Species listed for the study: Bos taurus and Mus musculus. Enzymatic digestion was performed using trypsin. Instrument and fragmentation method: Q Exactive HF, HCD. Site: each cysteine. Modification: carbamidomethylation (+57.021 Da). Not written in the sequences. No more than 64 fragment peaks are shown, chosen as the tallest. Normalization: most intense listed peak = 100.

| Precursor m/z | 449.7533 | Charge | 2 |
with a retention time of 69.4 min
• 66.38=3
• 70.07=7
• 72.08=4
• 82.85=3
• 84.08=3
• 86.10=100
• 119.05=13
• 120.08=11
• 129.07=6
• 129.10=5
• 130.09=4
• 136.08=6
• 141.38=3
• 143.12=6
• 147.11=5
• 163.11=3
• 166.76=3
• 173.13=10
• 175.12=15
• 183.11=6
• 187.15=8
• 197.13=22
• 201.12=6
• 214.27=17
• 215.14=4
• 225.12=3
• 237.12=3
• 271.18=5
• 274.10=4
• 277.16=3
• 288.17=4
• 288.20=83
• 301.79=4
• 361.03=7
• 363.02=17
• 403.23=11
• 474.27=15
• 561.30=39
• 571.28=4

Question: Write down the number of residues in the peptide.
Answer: Peptide length = 8 residues.

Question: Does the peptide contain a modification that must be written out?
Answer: Yes, the peptide has cyclisation to pyroglutamate on the N-terminus.

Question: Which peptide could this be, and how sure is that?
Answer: {"(-17.03)-QILSADLR": "99%"}

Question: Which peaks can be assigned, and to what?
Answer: immonium L/I (86.10), internal LS-CO (173.13), y1 (175.12), internal LS-H2O (183.11), a2 (197.13), internal LS (201.12), b2 (225.12), y2-NH3 (271.18), internal SAD (274.10), y2 (288.20), y3 (403.23), y4 (474.27), y5 (561.30)

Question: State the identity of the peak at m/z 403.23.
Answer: m/z 403.23 corresponds to y3, i.e. the last 3 residues (DLR), charge 1+.